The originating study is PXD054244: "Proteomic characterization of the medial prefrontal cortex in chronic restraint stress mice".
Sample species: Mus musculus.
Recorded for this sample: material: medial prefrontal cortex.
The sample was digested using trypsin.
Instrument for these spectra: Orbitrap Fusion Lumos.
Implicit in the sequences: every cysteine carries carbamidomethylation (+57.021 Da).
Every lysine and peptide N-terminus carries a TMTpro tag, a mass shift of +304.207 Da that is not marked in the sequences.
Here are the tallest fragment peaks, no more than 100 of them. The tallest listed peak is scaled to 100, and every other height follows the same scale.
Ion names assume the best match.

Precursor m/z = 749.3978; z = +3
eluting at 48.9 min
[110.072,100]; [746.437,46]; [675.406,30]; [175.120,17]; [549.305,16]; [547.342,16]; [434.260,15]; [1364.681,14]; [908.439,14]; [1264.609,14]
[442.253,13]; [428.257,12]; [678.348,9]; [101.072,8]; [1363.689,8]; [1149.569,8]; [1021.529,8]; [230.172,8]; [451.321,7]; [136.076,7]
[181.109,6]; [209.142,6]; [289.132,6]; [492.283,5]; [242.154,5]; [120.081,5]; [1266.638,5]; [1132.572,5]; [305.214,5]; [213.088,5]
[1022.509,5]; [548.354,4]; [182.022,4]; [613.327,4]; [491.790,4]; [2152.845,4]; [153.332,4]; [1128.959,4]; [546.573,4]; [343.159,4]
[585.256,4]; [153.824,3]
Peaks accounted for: 175.120: y1 +R, 678.348: y6, 908.439: y8 +TE, 1021.529: y9 +I, 1149.569: y10 +Q, 1264.609: y11 +D, 1363.689: y12 +V, 434.260: b1 +E, 547.342: b2 +L, 675.406: b3 +Q, 746.437: b4 +A, 442.253: b5++ +H, 491.790: b6++ +V, 549.305: b7++ +D, 613.327: b8++ +Q, 289.132: y2-NH3, 1132.572: y10-NH3, 242.154: int(LQ), 101.072: Q immonium, 110.072: H immonium, 305.214: cleaved tag, 1364.681: y12 M+1
Interpretation: ELQAHVDQITEMAAVMR
Certainty: 0.99
Calculated monoisotopic mass: 2245.1520 Da
Mass error: +8.7 ppm
Explained intensity: 77%
Backbone bonds with an ion: 11 of 16
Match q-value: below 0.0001
Precursor neutral mass: 2245.172 Da
Residues the ladder does not order: T10-E11, M12-M16